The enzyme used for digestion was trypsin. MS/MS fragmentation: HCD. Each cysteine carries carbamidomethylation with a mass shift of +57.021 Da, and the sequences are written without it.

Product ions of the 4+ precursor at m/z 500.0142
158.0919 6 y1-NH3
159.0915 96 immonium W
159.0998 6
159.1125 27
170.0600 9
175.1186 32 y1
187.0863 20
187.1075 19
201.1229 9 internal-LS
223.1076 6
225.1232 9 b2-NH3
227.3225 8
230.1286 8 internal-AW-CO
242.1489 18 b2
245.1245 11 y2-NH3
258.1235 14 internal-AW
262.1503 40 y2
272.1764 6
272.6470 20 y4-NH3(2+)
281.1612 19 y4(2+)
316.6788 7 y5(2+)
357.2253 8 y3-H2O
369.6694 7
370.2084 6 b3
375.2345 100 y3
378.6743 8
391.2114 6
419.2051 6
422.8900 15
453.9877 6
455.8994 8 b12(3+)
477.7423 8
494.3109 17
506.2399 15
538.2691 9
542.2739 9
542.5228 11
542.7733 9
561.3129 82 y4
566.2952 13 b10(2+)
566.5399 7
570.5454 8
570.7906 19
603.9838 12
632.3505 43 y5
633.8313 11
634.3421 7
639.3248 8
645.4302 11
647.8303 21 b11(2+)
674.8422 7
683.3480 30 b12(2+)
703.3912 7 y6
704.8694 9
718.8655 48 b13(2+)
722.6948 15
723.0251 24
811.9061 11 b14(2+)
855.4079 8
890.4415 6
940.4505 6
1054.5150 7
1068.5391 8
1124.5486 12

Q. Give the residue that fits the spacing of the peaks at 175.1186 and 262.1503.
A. Here the gap is 87.0317, a match for serine (S) with its residue mass of 87.0320.

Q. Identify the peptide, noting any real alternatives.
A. IQQFRKADGSYAAWLSR, 0.99

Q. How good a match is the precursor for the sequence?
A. Using the theoretical m/z of 500.0142, one obtains an error of -0.1 ppm.

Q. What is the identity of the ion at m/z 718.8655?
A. m/z: 718.8655 | Ion: b13(2+) | Description: the first 13 residues (IQQFRKADGSYAA), charge 2+